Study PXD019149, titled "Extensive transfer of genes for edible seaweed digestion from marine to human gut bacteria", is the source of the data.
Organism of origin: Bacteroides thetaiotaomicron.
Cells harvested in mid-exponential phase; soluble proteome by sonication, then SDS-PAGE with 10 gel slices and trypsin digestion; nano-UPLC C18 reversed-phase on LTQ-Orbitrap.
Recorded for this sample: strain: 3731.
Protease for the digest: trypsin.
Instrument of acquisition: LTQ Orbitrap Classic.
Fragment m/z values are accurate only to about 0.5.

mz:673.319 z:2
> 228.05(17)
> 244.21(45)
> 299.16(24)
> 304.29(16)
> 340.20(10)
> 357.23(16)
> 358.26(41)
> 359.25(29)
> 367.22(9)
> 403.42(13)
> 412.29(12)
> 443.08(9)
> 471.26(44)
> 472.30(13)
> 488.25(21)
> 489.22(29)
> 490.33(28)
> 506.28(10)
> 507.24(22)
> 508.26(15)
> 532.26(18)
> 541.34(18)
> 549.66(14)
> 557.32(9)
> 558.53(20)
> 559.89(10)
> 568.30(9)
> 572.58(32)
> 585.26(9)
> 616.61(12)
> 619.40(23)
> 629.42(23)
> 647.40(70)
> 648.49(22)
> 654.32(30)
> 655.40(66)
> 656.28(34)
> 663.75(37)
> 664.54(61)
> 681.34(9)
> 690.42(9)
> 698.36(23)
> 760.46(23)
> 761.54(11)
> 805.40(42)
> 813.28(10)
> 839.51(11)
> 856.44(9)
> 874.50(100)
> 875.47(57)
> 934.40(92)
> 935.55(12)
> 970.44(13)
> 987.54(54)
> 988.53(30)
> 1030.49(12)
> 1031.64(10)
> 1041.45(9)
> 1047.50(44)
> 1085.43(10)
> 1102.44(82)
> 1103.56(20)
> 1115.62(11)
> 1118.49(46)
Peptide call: NDQINLDEVER selected as M+1
Confidence in the match: 0.90
Alternative assignments: none
PTMs: none
Chemical formula: C54H89N17O23
Calculated mass: 1343.6317 Da
Matched intensity: 39%
Bonds covered: 8 of 10
Stretches of unproven order: N1-D2, E10-R11
Peak labels: 304.29 (y2+), 340.20 (b3-H2O+), 358.26 (b3+), 403.42 (y3+), 471.26 (b4+), 472.30 (b4+ isotope), 532.26 (y4+), 557.32 (a5+), 558.53 (y9++), 568.30 (b5-NH3+), 585.26 (b5+), 647.40 (y5+), 648.49 (y5+ isotope), 663.75 (parent-H2O++), 681.34 (b6-NH3+), 698.36 (b6+), 760.46 (y6+), 761.54 (y6+ isotope), 856.44 (y7-H2O+), 874.50 (y7+), 875.47 (y7+ isotope), 987.54 (y8+), 988.53 (y8+ isotope), 1041.45 (b9+), 1115.62 (y9+)